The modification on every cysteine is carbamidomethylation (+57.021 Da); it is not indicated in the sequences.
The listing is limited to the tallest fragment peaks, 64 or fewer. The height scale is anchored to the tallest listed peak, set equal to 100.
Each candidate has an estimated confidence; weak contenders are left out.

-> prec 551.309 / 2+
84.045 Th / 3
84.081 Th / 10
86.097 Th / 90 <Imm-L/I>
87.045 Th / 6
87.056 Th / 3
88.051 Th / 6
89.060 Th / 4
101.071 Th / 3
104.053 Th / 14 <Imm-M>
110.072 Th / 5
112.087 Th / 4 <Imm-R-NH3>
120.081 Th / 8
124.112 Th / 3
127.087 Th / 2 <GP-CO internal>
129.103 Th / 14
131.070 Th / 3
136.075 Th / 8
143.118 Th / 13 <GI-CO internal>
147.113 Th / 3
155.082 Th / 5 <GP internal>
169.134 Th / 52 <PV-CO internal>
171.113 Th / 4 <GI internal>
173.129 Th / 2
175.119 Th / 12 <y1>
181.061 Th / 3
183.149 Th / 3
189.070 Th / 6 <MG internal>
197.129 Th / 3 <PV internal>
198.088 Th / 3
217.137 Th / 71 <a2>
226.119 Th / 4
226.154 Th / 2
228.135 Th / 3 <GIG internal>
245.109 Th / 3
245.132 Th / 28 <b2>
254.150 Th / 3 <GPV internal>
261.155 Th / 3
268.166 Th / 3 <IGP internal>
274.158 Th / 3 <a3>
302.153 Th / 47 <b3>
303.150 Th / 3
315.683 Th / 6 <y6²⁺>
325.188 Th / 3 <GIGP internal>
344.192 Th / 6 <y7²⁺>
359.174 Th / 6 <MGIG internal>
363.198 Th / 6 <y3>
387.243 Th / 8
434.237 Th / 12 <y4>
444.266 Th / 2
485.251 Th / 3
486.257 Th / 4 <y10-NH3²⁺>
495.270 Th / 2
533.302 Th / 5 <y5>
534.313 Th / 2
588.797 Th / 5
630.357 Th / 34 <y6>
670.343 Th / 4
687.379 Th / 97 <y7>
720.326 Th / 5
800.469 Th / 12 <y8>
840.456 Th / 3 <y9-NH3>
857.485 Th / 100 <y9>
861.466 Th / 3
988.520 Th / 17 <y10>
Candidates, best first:
* IMGIGPVASTR (high)
Explained intensity: 83%; Backbone bonds with an ion: 9 of 10; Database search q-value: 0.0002; Protein's organism: Anaerostipes caccae; Order taken from the database: S9-T10

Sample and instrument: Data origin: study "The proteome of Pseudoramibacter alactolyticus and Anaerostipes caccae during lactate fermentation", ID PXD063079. Species in the dataset: Anaerostipes caccae and Pseudoramibacter alactolyticus. The sample: material: cells; time: mid-exponential phase. The protein sample was treated with trypsin for digestion. Instrument: Q Exactive, HCD.